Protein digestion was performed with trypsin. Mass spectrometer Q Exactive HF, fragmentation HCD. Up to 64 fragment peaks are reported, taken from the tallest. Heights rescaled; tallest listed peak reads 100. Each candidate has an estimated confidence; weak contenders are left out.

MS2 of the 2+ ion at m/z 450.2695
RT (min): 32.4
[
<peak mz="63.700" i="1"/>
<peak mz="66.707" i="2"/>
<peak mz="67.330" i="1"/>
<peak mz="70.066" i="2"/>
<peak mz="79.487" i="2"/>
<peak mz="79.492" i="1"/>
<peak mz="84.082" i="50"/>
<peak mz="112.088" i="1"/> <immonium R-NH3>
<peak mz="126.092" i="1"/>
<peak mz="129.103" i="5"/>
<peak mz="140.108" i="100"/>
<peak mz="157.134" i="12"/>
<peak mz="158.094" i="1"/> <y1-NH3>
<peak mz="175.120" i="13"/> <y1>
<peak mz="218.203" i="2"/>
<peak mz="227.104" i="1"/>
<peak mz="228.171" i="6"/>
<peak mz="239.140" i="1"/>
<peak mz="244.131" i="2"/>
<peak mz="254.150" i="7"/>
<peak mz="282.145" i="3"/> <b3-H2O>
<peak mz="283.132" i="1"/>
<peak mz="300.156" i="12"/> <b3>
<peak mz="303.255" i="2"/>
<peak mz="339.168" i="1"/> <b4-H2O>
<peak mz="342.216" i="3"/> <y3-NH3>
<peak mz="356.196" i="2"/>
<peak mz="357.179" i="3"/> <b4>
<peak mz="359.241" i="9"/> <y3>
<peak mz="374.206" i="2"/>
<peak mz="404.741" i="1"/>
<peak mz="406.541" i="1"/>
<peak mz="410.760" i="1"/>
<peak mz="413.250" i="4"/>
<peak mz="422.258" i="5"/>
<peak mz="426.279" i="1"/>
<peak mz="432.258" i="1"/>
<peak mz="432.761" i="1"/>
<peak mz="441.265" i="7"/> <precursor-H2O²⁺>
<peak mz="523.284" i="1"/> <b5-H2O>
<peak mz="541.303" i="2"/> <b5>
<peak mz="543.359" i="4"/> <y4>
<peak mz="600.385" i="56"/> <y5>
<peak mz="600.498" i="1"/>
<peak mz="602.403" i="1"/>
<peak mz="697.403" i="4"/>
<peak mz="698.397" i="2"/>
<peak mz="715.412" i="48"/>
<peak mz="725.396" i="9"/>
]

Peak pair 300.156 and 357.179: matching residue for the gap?
The interval measures 57.023 and matches glycine (G), residue mass 57.021.

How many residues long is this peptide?
The peptide is 8 residues long.

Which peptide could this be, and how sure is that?
AEVGK[Propionyl]ALR (90%)

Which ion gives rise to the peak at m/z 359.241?
The annotation at m/z 359.241 is y3, which stands for the last 3 residues (ALR), charge 1+.

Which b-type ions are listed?
b3, b4 and b5.

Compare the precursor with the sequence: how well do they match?
Calculation gives m/z 450.2691, hence an error of +0.9 ppm.